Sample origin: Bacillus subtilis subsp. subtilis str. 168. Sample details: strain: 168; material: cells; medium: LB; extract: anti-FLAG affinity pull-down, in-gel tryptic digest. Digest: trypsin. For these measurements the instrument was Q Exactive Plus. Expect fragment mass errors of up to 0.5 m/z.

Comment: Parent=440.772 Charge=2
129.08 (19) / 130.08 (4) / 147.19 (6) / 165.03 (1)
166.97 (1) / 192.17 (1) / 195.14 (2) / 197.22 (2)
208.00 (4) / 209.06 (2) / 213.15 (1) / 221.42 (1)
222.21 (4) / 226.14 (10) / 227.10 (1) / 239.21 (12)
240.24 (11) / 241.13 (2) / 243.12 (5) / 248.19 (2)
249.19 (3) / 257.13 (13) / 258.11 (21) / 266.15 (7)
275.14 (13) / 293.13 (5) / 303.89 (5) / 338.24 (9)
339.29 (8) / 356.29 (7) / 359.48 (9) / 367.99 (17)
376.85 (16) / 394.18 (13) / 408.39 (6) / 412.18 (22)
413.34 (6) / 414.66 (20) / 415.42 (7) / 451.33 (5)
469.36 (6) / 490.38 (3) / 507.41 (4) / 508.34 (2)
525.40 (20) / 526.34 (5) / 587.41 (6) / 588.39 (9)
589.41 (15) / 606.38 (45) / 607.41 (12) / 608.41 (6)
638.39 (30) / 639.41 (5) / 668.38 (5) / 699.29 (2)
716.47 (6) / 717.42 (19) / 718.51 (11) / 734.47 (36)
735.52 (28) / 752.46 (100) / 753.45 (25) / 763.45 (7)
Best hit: KNLLHQK
How sure: 99%
PTMs: none
Molecular formula: C39H69N13O10
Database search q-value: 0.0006
Protein's organism: Bacillus subtilis
Peak identities: [(147.19, "y1"), (275.14, "y2"), (412.18, "y3"), (525.40, "y4"), (638.39, "y5"), (752.46, "y6"), (376.85, "y6(2+)"), (243.12, "b2"), (356.29, "b3"), (469.36, "b4"), (606.38, "b5"), (734.47, "b6"), (129.08, "y1-H2O"), (257.13, "y2-H2O"), (258.11, "y2-NH3"), (394.18, "y3-H2O"), (226.14, "b2-NH3"), (338.24, "b3-H2O"), (451.33, "b4-H2O"), (588.39, "b5-H2O"), (589.41, "b5-NH3"), (716.47, "b6-H2O"), (717.42, "b6-NH3"), (413.34, "y3 iso1"), (526.34, "y4 iso1"), (607.41, "b5 iso1"), (639.41, "y5 iso1"), (718.51, "b6-NH3 iso1"), (753.45, "y6 iso1")]